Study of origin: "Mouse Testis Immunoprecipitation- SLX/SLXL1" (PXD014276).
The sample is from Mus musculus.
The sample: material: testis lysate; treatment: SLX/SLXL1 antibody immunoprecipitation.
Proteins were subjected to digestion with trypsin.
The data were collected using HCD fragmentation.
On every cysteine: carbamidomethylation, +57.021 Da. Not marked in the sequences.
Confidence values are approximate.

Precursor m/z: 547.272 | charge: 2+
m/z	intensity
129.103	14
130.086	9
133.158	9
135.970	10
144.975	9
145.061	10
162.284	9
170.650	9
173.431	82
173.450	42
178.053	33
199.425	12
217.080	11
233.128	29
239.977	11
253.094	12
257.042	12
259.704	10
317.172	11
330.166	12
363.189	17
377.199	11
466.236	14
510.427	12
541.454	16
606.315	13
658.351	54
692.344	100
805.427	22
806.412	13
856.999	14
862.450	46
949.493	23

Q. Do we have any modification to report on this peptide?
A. The answer is no.

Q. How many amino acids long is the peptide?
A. The peptide has 11 residues.

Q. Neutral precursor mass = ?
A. The expression (m/z − 1.00728) × 2 evaluates to 1092.529 Da.

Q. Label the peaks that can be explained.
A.
363.189	y3 +SEK
692.344	y6 +SEL
805.427	y7 +L
862.450	y8 +G
949.493	y9 +S
145.061	b2 +GS
129.103	y1-H2O
130.086	y1-NH3
466.236	y9-H2O²⁺
330.166	int. LSE

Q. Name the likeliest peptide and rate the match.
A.
  GSSGLSELSEK	0.99

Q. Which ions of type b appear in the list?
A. b2.

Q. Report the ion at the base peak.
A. That peak, m/z 692.344, is y6: the last 6 residues (SELSEK), charge 1+.

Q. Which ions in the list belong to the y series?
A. y3, y6, y7, y8 and y9.

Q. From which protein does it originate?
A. Coiled-coil domain-containing protein 63 (Ccdc63, Q8CDV6), residues 8 to 18.